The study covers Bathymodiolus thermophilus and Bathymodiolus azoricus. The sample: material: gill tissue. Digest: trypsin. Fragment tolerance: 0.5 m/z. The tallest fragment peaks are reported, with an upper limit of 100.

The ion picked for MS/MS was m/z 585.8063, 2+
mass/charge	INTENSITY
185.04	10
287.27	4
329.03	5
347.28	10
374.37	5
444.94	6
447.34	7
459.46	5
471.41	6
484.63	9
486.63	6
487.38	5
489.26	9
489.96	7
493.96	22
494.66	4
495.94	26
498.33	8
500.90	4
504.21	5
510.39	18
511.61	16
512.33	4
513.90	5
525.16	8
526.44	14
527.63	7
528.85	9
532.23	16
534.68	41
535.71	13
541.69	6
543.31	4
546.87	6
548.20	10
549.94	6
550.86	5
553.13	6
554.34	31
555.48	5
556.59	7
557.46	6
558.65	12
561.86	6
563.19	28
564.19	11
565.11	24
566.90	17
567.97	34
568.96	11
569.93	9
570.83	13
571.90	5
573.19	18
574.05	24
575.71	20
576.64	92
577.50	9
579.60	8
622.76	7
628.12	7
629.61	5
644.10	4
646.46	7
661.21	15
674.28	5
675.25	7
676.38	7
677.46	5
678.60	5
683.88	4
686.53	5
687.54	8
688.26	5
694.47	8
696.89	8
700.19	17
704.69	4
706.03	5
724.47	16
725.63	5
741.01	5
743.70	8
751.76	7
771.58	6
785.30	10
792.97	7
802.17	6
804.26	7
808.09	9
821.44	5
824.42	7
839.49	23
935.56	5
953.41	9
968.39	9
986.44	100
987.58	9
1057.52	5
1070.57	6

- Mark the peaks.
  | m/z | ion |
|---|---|
| 986.44 | y8 |
| 576.64 | p-H2O^2 |
| 839.49 | y7 |
| 493.96 | y8^2 |
| 510.39 | y4 |
| 724.47 | y6 |
| 347.28 | y3 |
| 185.04 | b2 |
| 548.20 | b5 |
| 953.41 | b8 |
| 987.58 | y8 13C |
| 447.34 | b4 |
| 824.42 | b7 |
| 821.44 | y7-H2O |
| 935.56 | b8-H2O |
| 725.63 | y6 13C |
| 1057.52 | y9 |

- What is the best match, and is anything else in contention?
  LAFDTLYEAK (prob. 99%)

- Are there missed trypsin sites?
  Zero.

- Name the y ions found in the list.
  y3, y4, y6, y7, y8 and y9.

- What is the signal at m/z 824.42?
  m/z 824.42 is b7: the first 7 residues (LAFDTLY), charge 1+.

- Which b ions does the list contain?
  b2, b4, b5, b7 and b8.